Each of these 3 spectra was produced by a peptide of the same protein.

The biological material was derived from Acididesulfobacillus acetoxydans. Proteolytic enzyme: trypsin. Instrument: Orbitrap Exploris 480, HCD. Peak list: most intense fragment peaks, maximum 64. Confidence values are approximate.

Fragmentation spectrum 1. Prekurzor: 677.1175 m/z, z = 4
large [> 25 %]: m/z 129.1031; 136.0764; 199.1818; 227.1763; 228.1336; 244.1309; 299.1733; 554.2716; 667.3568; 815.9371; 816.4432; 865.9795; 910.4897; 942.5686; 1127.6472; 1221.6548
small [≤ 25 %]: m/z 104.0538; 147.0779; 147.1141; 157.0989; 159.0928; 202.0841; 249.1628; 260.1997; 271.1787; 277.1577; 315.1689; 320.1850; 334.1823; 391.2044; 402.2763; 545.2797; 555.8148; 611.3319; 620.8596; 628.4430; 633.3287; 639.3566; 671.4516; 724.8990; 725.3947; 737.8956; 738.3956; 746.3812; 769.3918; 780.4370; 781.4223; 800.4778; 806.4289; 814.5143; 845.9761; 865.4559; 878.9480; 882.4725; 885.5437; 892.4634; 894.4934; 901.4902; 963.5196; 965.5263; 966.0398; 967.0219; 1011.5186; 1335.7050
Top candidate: GREPNIINSLYLNPLELEEHNLK
Match confidence: secure
Not ruled out: none close
Identified fragments:
y1-H2O	129.1031
imm(Y)	136.0764
y1	147.1141
y2	260.1997
internal INS	315.1689
b6²⁺	334.1823
b5	554.2716
y10²⁺	611.3319
b6	667.3568
y12²⁺	724.8990
y12²⁺ isotope	725.3947
y6	769.3918
b7	780.4370
y13²⁺	806.4289
y7-NH3	865.4559
y7	882.4725
b8	894.4934
y16²⁺	963.5196
y8	1011.5186
y10	1221.6548
y11	1335.7050
Probably co-isolated: LLGQGAGEILAALK/2 at m/z 677.41, with b2 227.1763, y4 402.2763, y6 628.4430, y8 814.5143, y9 885.5437, y10 942.5686, y12 1127.6472

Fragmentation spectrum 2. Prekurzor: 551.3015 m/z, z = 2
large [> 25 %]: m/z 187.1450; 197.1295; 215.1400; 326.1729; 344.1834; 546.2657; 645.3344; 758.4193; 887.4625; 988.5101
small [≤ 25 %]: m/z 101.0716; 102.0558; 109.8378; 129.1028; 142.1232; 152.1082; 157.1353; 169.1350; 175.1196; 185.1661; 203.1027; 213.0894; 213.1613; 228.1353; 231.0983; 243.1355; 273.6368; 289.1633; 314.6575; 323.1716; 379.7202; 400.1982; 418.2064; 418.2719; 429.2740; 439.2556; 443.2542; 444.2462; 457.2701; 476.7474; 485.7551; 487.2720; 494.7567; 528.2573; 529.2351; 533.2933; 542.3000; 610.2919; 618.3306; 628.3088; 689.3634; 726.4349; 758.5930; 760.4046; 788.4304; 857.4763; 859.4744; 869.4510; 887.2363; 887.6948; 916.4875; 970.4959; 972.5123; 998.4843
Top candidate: ITELVQEGGR
Match confidence: secure
Not ruled out: none close
Identified fragments:
imm(Q)	101.0716
imm(E)	102.0558
y1	175.1196
internal LV-CO	185.1661
a2	187.1450
b2-H2O	197.1295
internal TE-CO	203.1027
internal TE-H2O	213.0894
internal LV	213.1613
b2	215.1400
internal VQ	228.1353
internal TE	231.0983
internal EL	243.1355
y5²⁺	273.6368
y3	289.1633
y6-NH3²⁺	314.6575
y6²⁺	323.1716
b3-H2O	326.1729
b3	344.1834
y4-H2O	400.1982
y4	418.2064
a4	429.2740
b4-H2O	439.2556
internal TELV	443.2542
b4	457.2701
y9-H2O²⁺	485.7551
y9²⁺	494.7567
y5-H2O	528.2573
y5-NH3	529.2351
p-H2O²⁺	542.3000
y5	546.2657
y6-NH3	628.3088
y6	645.3344
y7	758.4193
y8-H2O	869.4510
y8	887.4625
y9-H2O	970.4959
y9	988.5101

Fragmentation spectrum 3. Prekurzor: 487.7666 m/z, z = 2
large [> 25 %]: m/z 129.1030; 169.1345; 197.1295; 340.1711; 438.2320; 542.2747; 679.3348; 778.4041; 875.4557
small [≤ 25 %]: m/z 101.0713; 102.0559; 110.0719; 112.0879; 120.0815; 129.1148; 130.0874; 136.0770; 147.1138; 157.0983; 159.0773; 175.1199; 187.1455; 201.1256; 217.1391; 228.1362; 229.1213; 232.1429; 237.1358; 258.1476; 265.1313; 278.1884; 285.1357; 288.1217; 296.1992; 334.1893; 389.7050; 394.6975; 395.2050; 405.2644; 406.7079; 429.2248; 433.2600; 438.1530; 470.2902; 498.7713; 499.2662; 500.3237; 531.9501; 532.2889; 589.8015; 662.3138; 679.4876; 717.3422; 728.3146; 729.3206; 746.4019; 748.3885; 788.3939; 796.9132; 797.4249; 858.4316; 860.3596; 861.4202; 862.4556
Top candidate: VPVHFYGR
Match confidence: secure
Not ruled out: none close
Identified fragments:
imm(H)	110.0719
imm(R-NH3)	112.0879
imm(F)	120.0815
imm(R)	129.1148
imm(Y)	136.0770
a2	169.1345
y1	175.1199
b2	197.1295
y2	232.1429
internal VH	237.1358
b3-H2O	278.1884
internal HF	285.1357
b3	296.1992
internal PVH	334.1893
y5²⁺	340.1711
y6²⁺	389.7050
y3	395.2050
a4	405.2644
b4	433.2600
y7²⁺	438.2320
y4	542.2747
y5-NH3	662.3138
y5	679.3348
y6	778.4041
y7-NH3	858.4316
y7	875.4557

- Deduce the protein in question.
  Ketoisovalerate oxidoreductase subunit VorB (DEACI_2534, A0A8S0W3Y4).

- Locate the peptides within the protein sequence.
  GREPNIINSLYLNPLELEEHNLK (202-224), VPVHFYGR (323-330), ITELVQEGGR (345-354).

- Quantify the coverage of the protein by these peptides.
  The sequence coverage is 41 of 356 residues, equal to 12%.